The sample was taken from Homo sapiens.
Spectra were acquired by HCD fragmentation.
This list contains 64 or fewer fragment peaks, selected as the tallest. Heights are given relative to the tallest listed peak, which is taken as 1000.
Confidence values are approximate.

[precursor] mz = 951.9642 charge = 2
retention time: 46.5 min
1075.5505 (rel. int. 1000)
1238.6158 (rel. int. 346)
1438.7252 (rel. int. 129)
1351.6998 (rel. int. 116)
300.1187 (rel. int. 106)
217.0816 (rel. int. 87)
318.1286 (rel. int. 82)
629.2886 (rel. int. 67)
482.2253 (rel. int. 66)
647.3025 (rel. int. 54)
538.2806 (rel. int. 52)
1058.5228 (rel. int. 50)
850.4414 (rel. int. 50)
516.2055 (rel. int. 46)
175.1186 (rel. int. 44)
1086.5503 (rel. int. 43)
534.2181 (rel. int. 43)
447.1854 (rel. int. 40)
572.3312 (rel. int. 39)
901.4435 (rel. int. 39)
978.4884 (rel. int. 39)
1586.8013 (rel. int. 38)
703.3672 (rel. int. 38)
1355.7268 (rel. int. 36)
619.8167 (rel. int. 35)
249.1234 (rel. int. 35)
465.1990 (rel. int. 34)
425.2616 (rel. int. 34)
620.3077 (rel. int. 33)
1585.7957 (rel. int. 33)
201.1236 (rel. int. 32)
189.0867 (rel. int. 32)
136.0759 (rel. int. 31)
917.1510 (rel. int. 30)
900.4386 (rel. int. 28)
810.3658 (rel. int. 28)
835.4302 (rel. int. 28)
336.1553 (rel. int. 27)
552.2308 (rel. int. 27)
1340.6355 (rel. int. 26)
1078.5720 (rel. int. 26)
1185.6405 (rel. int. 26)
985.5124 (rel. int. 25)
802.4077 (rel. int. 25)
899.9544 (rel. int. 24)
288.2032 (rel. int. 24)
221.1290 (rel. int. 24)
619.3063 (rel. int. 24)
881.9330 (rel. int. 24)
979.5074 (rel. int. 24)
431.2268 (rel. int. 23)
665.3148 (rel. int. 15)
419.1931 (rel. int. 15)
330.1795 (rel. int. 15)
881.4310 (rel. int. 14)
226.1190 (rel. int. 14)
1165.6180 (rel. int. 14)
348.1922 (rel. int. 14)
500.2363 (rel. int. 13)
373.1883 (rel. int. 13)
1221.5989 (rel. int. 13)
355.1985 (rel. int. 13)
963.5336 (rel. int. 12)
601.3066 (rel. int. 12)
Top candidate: SETFSLYPQFMFHLR
Assignment confidence: 99%
Modified residues: none; Chemical formula: C90H127N21O23S; Monoisotopic mass: 1901.9134 Da; Mass error: +0.2 ppm; Share of listed intensity explained: 79%; Bond coverage: 13 of 14; Organism: Homo sapiens; Precursor neutral mass: 1901.914 Da; Order taken from the database: S1-E2
Fragment annotation: 175.12: y1, 288.20: y2, 425.26: y3, 572.33: y4, 703.37: y5, 850.44: y6, 978.49: y7, 1075.55: y8, 538.28: y8^2, 1238.62: y9, 619.82: y9^2, 1351.70: y10, 1438.73: y11, 1585.80: y12, 217.08: b2, 318.13: b3, 465.20: b4, 552.23: b5, 665.31: b6, 1058.52: y8-NH3, 1221.60: y9-NH3, 300.12: b3-H2O, 447.19: b4-H2O, 534.22: b5-H2O, 647.30: b6-H2O, 810.37: b7-H2O, 189.09: a2, 201.12: internal-SL, 221.13: internal-TF-CO, 226.12: internal-PQ, 249.12: internal-TF, 330.18: internal-FSL-H2O, 336.16: internal-TFS, 348.19: internal-FSL, 373.19: internal-PQF, 136.08: Y immonium, 1586.80: y12 isotope